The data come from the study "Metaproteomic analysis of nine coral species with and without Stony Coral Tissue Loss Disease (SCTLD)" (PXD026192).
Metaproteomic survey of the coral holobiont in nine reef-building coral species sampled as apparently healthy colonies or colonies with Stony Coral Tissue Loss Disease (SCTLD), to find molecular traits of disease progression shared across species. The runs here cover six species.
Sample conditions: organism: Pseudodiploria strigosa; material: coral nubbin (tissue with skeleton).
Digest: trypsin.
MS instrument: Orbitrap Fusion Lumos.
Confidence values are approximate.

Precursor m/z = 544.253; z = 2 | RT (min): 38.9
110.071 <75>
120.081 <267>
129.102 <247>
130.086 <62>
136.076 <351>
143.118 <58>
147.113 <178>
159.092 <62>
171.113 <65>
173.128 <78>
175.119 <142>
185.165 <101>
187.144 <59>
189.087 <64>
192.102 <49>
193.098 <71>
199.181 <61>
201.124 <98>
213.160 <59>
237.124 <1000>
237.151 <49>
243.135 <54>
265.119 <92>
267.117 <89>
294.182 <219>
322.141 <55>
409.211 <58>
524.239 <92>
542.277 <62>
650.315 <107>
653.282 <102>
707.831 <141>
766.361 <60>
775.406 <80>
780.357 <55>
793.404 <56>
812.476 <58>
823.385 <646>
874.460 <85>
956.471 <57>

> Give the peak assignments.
{"y(1) +K": 147.113, "y(2) +F": 294.182, "y(3) +D": 409.211, "y(4) +D": 524.239, "y(5) +E": 653.282, "y(6) +L": 766.361, "y(7) +G": 823.385, "b(2) +TY": 265.119, "b(3) +G": 322.141, "y(1)-H2O": 129.102, "y(1)-NH3": 130.086, "a(2)": 237.124, "int(GL-CO)": 143.118, "int(GL)": 171.113, "int(LE)": 243.135, "imm(F)": 120.081, "imm(Y)": 136.076}

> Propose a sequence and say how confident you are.
TYGLEDDFK
Probability: 0.99